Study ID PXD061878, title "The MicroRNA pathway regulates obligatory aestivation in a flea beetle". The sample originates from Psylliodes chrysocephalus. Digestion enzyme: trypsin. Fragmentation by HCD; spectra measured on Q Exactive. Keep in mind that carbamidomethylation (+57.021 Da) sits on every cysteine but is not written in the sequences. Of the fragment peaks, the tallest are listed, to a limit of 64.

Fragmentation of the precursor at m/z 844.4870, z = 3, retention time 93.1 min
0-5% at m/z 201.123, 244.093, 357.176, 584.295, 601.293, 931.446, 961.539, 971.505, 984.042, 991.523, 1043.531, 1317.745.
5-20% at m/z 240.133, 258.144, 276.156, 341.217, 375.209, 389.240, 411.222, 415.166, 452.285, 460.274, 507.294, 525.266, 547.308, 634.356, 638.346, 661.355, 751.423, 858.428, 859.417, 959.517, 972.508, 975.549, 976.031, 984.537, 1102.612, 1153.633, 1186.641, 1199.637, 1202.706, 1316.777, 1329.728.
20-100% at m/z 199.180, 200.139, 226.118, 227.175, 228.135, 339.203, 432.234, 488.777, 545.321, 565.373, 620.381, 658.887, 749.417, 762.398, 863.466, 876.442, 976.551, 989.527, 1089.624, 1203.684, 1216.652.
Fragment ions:
m/z 276.156: y2 +EK
m/z 389.240: y3 +I
m/z 460.274: y4 +A
m/z 547.308: y5 +S
m/z 661.355: y6 +N
m/z 762.398: y7 +T
m/z 876.442: y8 +N
m/z 989.527: y9 +L
m/z 1102.612: y10 +I
m/z 1216.652: y11 +N
m/z 1329.728: y12 +L
m/z 984.042: y18 2+
m/z 227.175: b2 +LI
m/z 452.285: b4 +PQ
m/z 565.373: b5 +L
m/z 1089.624: b10
m/z 1202.706: b11 +L
m/z 258.144: y2-H2O
m/z 858.428: y8-H2O
m/z 859.417: y8-NH3
m/z 971.505: y9-H2O
m/z 972.508: y9-NH3
m/z 1199.637: y11-NH3
m/z 199.180: a2
m/z 200.139: int(NL-CO)
m/z 226.118: int(PQ)
m/z 228.135: int(NL)
m/z 244.093: int(EN)
m/z 339.203: int(IPQ)
m/z 341.217: int(NLL)
m/z 357.176: int(LEN)
m/z 411.222: int(PALE)
m/z 507.294: int(PQLPA)
m/z 525.266: int(PALEN)
m/z 638.346: int(PALENL)
m/z 984.537: y18 2+ 13C
Suggested sequence: LIPQLPALENLLNILNTNSAIEK (99%)
Calculated mass: 2530.4370 Da
Precursor mass error: +0.8 ppm
Explained intensity: 67%
Backbone bonds with an ion: 15 of 22
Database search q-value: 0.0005
Protein: Ras-related GTP-binding protein C (PSYICH_LOCUS13598, A0A9P0GF08)
Protein's organism: Psylliodes chrysocephalus
Stretches of unproven order: P3-Q4, P6-N10, E22-K23